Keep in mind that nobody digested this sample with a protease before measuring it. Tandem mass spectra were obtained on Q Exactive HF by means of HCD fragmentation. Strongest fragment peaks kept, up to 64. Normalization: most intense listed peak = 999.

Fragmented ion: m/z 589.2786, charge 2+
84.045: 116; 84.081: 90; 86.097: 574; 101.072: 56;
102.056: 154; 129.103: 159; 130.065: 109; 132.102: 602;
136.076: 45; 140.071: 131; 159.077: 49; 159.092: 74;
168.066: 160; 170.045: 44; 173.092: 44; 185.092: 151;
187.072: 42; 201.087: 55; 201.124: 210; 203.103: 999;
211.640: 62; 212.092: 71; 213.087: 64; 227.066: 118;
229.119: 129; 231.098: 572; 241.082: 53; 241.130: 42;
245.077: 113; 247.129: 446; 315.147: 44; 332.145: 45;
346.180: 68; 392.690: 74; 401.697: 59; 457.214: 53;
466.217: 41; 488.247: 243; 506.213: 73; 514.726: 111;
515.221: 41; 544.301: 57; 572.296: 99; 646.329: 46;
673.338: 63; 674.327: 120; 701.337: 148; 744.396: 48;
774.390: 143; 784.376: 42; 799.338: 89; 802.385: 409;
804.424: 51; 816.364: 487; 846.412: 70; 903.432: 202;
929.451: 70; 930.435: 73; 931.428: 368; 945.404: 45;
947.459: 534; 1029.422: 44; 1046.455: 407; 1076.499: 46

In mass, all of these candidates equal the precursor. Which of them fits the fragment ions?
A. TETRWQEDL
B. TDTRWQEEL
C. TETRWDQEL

A, namely TETRWQEDL.

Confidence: secure
Labelled peaks:
  84.05 E-H2O immonium
  86.10 L/I immonium
  101.07 Q immonium
  102.06 E immonium
  132.10 y1
  159.09 W immonium
  203.10 a2
  213.09 b2-H2O
  227.07 internal-ED-H2O
  229.12 y2-H2O
  231.10 b2
  245.08 internal-ED
  247.13 y2
  315.15 internal-WQ
  332.15 b3
  392.69 b6-H2O++
  401.70 b6++
  457.21 b7-H2O++
  466.22 b7++
  488.25 b4
  514.73 b8-H2O++
  515.22 b8-NH3++
  572.30 internal-TRWQ
  646.33 a5
  674.33 b5
  774.39 a6
  784.38 b6-H2O
  802.39 b6
  846.41 y6
  903.43 a7
  929.45 y7-H2O
  930.44 y7-NH3
  931.43 b7
  947.46 y7
  1029.42 b8-NH3
  1046.46 b8
  1076.50 y8